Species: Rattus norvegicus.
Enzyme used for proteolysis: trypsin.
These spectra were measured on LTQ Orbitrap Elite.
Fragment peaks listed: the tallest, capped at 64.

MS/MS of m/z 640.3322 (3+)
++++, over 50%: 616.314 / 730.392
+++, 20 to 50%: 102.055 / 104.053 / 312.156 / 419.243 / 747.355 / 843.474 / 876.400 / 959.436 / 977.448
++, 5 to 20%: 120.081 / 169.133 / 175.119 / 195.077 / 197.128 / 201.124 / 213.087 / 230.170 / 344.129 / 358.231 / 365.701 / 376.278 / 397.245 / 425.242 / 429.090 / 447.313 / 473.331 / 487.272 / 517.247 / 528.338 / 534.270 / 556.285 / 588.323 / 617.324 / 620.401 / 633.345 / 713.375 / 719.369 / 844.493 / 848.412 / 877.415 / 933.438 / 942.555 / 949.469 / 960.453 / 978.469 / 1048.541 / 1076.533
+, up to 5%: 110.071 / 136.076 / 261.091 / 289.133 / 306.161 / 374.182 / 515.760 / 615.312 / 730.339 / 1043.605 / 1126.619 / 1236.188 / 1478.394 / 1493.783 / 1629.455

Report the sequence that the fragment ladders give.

Since the precursor at m/z 640.3322 has charge 3+, its neutral mass is 1917.975 Da.

y series, C-terminal end first, starting from the mass of water plus a proton (19.018):
y1 175.119: +156.101 = R
y2 306.161: +131.042 = M
y3 419.243: +113.082 = L/I
y4 534.270: +115.027 = D
y5 633.345: +99.075 = V
y6 730.392: +97.047 = P
y7 843.474: +113.082 = L/I
y8 942.555: +99.081 = V
y9 1043.605: +101.050 = T
Going from the last y ion to the whole peptide (MH+): 875.38 = an unread stretch

Stepping through the b ions from the N-terminus, beginning from a proton (1.007):
b ion 358.231: +357.224 = perhaps Q, or A + G, after taking off the terminal +229.16 (order unknown)
b ion 487.272: +129.041 = E
b ion 616.314: +129.042 = E
b ion 747.355: +131.041 = M
b ion 876.400: +129.045 = E
b ion 977.448: +101.048 = T
b ion 1076.533: +99.085 = V

Sequence with mass gaps: [357.224 Da]EEMETVLPVDLMR. L = Leu or Ile.

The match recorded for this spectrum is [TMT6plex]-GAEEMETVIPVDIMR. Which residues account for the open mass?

357.224 = [TMT6plex]-GA (calculated 357.222)
The whole peptide comes to 1917.974 Da, against 1917.975 measured.

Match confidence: near certain, 99%
Fragment annotation:
m/z 102.055: E immonium
m/z 104.053: M immonium
m/z 169.133: int(PV-CO)
m/z 175.119: y1
m/z 197.128: int(PV)
m/z 201.124: int(TV)
m/z 230.170: cleaved tag
m/z 261.091: int(EM)
m/z 289.133: y2-NH3
m/z 306.161: y2
m/z 312.156: int(PVD)
m/z 358.231: b2
m/z 365.701: y6++
m/z 419.243: y3
m/z 425.242: int(IPVD)
m/z 487.272: b3
m/z 517.247: y4-NH3
m/z 534.270: y4
m/z 556.285: int(PVDIM)
m/z 588.323: a4
m/z 616.314: b4
m/z 633.345: y5
m/z 713.375: y6-NH3
m/z 730.392: y6
m/z 747.355: b5
m/z 843.474: y7
m/z 876.400: b6
m/z 942.555: y8
m/z 959.436: b7-H2O
m/z 977.448: b7
m/z 1043.605: y9
m/z 1076.533: b8